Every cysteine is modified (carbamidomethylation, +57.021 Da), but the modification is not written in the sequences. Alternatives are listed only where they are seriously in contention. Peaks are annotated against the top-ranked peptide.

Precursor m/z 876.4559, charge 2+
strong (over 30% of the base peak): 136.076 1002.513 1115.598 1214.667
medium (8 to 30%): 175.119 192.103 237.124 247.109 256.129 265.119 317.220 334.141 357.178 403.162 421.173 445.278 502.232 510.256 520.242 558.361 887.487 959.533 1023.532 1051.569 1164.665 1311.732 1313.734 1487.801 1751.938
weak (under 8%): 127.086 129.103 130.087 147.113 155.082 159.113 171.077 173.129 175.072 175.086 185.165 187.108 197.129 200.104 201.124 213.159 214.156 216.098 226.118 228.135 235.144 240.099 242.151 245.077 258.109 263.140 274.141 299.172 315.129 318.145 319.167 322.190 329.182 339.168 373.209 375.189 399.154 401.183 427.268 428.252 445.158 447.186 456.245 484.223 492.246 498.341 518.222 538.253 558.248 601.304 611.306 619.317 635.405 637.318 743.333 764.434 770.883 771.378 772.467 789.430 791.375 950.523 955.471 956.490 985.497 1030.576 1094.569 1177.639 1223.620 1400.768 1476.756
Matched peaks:
147.113: y1 +K
317.220: y3 +GI
445.278: y4 +Q
558.361: y5 +I
887.487: y8 +DS[+27.9949]V
1002.513: y9 +D
1115.598: y10 +I
1214.667: y11 +V
1313.734: y12 +V
1400.768: y13 +S
1487.801: y14 +S
265.119: b2 +YT
538.253: b5 +SSV
637.318: b6 +V
129.103: y1-H2O
130.087: y1-NH3
427.268: y4-H2O
428.252: y4-NH3
247.109: b2-H2O
334.141: b3-H2O
421.173: b4-H2O
520.242: b5-H2O
619.317: b6-H2O
237.124: a2
510.256: a5
159.113: int SV-CO
175.072: int SS
185.165: int VI-CO
187.108: int SV
213.159: int VI
214.156: int IQ-CO
242.151: int IQ
256.129: int SSV-H2O
274.141: int SSV
299.172: int IQG
373.209: int SSVV
375.189: int TSSV
445.158: int DDS[+27.9949]V
456.245: int S[+27.9949]VIQ
136.076: Imm-Y
Leading candidate: YTSSVVIDDS[+27.9949]VIQGIK
Estimated confidence: fairly high, 90%
Theoretical neutral mass: 1750.8989 Da | Error: -0.9 ppm | Bonds covered: 11 of 15 | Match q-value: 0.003 | Protein's organism: Enterobacter cloacae

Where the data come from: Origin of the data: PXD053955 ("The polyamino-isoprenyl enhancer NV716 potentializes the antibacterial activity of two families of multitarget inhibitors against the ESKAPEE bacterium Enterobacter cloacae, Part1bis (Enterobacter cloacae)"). Taxonomy: Enterobacter cloacae. Recorded for this sample: strain: ATCC 23355; material: cell lysate; extract: streptavidin enrichment of click-labelled proteins. The protease used was trypsin. Analysis was carried out on Q Exactive Plus. Charge deconvolution was applied to those fragments whose charge was readable.